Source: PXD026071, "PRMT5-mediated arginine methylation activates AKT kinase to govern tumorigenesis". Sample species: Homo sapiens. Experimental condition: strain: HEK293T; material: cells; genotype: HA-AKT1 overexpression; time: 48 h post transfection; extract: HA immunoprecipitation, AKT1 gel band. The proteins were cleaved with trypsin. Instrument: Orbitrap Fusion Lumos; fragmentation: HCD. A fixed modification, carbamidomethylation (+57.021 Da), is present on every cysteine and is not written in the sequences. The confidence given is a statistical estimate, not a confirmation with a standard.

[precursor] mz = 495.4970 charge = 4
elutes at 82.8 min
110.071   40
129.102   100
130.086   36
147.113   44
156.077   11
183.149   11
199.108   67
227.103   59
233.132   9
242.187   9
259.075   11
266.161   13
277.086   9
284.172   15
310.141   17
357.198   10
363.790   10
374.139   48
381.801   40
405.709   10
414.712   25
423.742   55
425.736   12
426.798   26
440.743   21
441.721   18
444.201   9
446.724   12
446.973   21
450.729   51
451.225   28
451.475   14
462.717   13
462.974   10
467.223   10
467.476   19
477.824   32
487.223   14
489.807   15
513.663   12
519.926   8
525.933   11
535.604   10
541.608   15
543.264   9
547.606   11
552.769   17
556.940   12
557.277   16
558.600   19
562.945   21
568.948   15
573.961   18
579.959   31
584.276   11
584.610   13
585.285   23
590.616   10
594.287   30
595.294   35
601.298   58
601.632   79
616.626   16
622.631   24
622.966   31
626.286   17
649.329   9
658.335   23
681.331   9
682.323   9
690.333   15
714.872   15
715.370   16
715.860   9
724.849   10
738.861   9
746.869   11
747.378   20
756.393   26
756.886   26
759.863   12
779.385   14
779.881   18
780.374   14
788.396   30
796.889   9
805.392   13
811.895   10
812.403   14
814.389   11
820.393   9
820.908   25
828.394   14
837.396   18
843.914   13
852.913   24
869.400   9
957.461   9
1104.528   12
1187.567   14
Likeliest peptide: LPEM[+15.9949]LKM[+15.9949]FEDRLCHK, probability 99%
Mods: oxidation on M4 and oxidation on M7
Formula: C85H139N23O25S3
Calculated monoisotopic mass: 1977.9475 Da
Mass error: +5.8 ppm
Share of listed intensity explained: 31%
Bond coverage: 12 of 14
Source protein: Glutathione S-transferase class-mu 26 kDa isozyme (P08515)
Residues: 126-140
Protein's organism: Schistosoma japonicum
Precursor neutral mass: 1977.959 Da
Order not shown by the fragments: P2-E3, R11-L12
Labelled peaks: 129.102 y1-H2O, 147.113 y1, 110.071 H immonium, 130.086 y1-NH3, 622.966 y14 3+ M+1, 788.396 y12-CH4SO 2+, 594.287 y9-CH4SO 2+, 414.712 y6 2+, 622.631 y14 3+, 658.335 y10-CH4SO 2+, 467.476 y14 4+ M+1, 626.286 y9 2+, 552.769 y8 2+, 715.370 y11-CH4SO 2+ M+1, 690.333 y10 2+, 284.172 y2, 714.872 y11-CH4SO 2+, 487.223 b4, 1187.567 y9-CH4SO, 266.161 y2-H2O, 1104.528 y8, 183.149 a2, 746.869 y11 2+, 467.223 y14 4+, 405.709 y6-H2O 2+, 357.198 y5 2+, 820.393 y12 2+, 957.461 y7, 444.201 y3, 681.331 y10-H2O 2+